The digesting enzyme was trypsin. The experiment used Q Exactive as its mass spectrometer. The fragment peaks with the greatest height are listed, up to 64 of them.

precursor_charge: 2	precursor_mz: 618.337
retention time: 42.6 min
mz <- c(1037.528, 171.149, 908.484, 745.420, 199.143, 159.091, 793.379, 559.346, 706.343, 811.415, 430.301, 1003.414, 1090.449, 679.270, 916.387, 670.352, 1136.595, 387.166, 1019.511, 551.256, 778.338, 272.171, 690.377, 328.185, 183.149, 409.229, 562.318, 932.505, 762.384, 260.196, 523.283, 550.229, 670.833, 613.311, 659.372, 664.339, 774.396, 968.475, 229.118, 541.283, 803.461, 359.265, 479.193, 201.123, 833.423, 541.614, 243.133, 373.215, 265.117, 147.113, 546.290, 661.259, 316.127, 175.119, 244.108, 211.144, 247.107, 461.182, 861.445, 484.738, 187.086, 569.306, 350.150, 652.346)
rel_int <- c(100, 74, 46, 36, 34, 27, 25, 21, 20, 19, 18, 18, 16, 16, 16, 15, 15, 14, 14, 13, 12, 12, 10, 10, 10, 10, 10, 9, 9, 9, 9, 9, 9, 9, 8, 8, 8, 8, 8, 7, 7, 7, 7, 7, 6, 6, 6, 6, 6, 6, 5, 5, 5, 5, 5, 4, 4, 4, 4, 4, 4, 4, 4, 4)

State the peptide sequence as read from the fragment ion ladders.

Precursor m/z = 618.337, charge = 2+, neutral mass = 1234.659 Da.

With water plus a proton (19.018) as the starting point, the y ladder from the C-terminus reads:
y1 147.113: +128.095 = K
y2 260.196: +113.083 = L/I
y3 359.265: +99.069 = V
y4 430.301: +71.036 = A
y5 559.346: +129.045 = E
y6 745.420: +186.074 = W
y7 908.484: +163.064 = Y
y8 1037.528: +129.044 = E
y9 1136.595: +99.067 = V
Last y ion to whole peptide (MH+): 99.07 = V

b fragments, read from the N-terminus, starting with one proton (1.007):
b2 199.143: +198.136 = maybe V + V
b3 328.185: +129.042 = E

Sequence matched: VVEYWEAVLK (theoretical mass 1234.660 Da). Note that the steps do not separate L from I.

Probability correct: 0.99
Marked peaks: {"147.11": "y1", "159.09": "imm(W)", "171.15": "a2", "199.14": "b2", "201.12": "int VE-CO", "229.12": "int VE", "260.20": "y2", "316.13": "int WE", "328.19": "b3", "350.15": "int YW", "359.27": "y3", "373.22": "y6++", "387.17": "int WEA", "430.30": "y4", "461.18": "int EYW-H2O", "479.19": "int EYW", "550.23": "int YWEA", "559.35": "y5", "745.42": "y6", "908.48": "y7", "1019.51": "y8-H2O", "1037.53": "y8", "1136.60": "y9"}